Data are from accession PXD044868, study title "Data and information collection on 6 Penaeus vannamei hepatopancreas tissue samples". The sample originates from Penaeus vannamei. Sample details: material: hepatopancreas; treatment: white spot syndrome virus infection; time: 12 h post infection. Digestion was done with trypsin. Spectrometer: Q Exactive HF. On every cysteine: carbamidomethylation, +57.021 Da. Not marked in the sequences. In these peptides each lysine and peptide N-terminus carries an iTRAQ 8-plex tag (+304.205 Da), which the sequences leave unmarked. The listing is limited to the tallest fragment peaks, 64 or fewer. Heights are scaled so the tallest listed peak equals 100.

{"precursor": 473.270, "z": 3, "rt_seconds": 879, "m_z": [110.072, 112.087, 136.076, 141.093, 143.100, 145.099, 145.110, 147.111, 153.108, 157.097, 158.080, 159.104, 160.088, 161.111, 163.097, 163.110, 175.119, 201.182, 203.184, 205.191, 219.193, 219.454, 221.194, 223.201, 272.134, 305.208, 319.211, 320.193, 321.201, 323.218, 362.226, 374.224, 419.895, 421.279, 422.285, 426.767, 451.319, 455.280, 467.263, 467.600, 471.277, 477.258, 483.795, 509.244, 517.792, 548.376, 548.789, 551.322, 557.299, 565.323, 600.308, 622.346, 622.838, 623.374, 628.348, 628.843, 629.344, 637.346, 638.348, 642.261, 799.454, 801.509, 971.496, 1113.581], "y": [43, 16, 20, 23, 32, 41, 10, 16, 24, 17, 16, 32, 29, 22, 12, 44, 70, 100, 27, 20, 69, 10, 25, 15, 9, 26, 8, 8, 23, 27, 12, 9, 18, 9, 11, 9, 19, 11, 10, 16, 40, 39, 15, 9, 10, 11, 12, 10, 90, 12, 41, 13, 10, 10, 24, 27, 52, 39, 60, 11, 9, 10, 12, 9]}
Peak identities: 112.087 [immonium R-NH3], 136.076 [immonium Y], 175.119 [y1], 272.134 [y2-NH3], 455.280 [b3^2+], 467.263 [precursor-H2O^3+], 467.600 [precursor-NH3^3+], 471.277 [y5^2+], 477.258 [b2], 483.795 [b4^2+], 509.244 [y4], 565.323 [b5^2+], 622.346 [b6^2+]
ID: GDKGYNR [95%]
PTMs: only the fixed ones
Elemental formula: C47[13C]14H100N18[15N]2O18
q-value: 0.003
Protein: TAR DNA-binding protein 43 (C7M84_000297, A0A423TX11)
Location: 424-430
Neutral mass: 1416.788 Da
Order not fixed by the main ion series: G1-D2